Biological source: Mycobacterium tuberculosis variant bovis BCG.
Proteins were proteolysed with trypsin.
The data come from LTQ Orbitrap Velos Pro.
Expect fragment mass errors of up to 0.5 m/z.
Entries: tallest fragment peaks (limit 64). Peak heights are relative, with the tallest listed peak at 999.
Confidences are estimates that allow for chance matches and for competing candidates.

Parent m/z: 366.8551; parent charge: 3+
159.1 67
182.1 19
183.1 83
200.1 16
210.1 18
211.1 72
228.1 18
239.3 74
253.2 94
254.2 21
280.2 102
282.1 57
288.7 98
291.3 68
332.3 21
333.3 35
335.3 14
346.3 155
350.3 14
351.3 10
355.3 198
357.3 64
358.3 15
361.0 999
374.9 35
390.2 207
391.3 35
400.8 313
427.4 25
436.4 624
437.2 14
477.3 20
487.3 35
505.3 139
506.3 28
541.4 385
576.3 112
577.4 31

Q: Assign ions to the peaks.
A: y3 (333.3), y4 (390.2), y5 (576.3), y5^2 (288.7), y6^2 (357.3), y7^2 (400.8), y8^2 (436.4), b6^2 (355.3), b2-NH3 (211.1), b3-NH3 (282.1), b5-H2O (505.3), b5-H2O^2 (253.2), b6-H2O^2 (346.3), prec-H2O^3 (361.0), imm(W) (159.1), y4 13C (391.3), y5 13C (577.4)

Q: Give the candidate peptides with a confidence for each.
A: {"QVASHWGGTR": "firm, 99%"}

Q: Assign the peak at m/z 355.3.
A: The peak at m/z 355.3 comes from b6^2, that is, the first 6 residues (QVASHW), charge 2+.

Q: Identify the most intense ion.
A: m/z 361.0 is due to prec-H2O^3, that is, the whole peptide after loss of water.

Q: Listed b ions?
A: b6.

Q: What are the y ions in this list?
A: y3, y4, y5, y6, y7 and y8.